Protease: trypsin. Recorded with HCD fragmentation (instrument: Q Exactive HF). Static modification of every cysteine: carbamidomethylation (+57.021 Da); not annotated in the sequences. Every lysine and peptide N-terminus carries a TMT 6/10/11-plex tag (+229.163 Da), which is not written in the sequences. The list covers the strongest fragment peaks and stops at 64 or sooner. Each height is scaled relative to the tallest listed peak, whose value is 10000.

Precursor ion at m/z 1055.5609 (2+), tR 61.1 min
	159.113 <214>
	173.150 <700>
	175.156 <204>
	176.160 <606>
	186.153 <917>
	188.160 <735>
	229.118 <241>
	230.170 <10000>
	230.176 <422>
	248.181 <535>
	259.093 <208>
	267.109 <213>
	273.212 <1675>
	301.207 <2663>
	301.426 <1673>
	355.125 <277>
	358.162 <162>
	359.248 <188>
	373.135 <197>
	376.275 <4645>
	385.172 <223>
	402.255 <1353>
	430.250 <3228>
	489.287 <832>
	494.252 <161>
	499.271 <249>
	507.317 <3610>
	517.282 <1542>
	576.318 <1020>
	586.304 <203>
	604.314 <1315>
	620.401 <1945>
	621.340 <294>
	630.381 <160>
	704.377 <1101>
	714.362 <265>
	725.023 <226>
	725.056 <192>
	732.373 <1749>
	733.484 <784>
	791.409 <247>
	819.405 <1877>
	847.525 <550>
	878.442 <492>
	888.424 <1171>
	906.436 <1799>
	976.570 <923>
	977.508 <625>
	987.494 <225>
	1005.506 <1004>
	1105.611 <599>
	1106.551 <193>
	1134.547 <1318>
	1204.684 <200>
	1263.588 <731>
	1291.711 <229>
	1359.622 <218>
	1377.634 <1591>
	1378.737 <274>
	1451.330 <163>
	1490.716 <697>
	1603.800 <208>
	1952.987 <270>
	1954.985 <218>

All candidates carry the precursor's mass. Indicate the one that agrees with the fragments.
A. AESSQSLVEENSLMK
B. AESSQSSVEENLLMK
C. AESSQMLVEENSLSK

Select B (AESSQSSVEENLLMK). Matches (b and y ions) = 13 for A, 23 for B and 7 for C.

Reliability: confident
Peaks accounted for:
229.118: VE internal
230.170: intact tag
259.093: EE internal
273.212: a1
301.207: b1
355.125: EEN-H2O internal
358.162: VEE internal
359.248: y1-NH3
373.135: EEN internal
376.275: y1
402.255: a2
430.250: b2
489.287: a3
499.271: b3-H2O
507.317: y2
517.282: b3
576.318: a4
586.304: b4-H2O
604.314: b4
620.401: y3
704.377: a5
714.362: b5-H2O
732.373: b5
733.484: y4
791.409: a6
819.405: b6
847.525: y5
878.442: a7
888.424: b7-H2O
906.436: b7
976.570: y6
977.508: a8
987.494: b8-H2O
1005.506: b8
1105.611: y7
1106.551: a9
1134.547: b9
1204.684: y8
1263.588: b10
1291.711: y9
1359.622: b11-H2O
1377.634: b11
1378.737: y10
1490.716: b12
1603.800: b13